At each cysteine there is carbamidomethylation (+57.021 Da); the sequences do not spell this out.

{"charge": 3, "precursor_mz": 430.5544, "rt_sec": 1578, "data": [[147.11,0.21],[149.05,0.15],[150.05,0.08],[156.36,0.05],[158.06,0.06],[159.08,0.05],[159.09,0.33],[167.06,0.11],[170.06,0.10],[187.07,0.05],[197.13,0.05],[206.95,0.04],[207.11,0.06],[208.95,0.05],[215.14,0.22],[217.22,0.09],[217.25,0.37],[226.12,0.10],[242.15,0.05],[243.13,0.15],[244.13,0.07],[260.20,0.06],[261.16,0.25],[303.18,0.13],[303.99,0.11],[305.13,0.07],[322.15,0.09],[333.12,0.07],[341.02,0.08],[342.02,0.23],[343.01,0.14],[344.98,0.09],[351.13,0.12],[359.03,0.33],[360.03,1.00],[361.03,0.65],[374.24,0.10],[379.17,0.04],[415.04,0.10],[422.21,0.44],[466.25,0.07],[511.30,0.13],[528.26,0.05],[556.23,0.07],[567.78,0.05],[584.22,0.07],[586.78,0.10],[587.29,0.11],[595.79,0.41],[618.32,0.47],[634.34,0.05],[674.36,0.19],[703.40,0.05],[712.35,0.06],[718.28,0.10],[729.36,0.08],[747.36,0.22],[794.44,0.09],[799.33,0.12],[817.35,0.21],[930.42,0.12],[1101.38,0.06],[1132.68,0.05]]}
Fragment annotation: 147.11 (y(1) +K); 261.16 (y(2) +N); 374.24 (y(3) +I); 794.44 (y(7)); 466.25 (y(8)++ +H); 595.79 (y(11)++ +GSD); 244.13 (b(3) +VGS); 817.35 (b(8)); 586.78 (y(11)-H2O++); 587.29 (y(11)-NH3++); 226.12 (b(3)-H2O); 799.33 (b(8)-H2O)
Interpretation: VGSDHGTYVINK (99%)
Mods: none
Elemental formula: C56H88N16O19
Theoretical neutral mass: 1288.6412 Da
Error: +0.2 ppm
Matched intensity: 19%
Bond coverage: 8 of 11
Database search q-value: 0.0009
Residues whose order the peaks leave open: G2-S3, G6-Y8

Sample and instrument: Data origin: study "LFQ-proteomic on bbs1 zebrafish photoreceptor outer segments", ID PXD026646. Taxon: Danio rerio. The protease used was trypsin. Tandem mass spectra were obtained on Q Exactive HF by means of HCD fragmentation.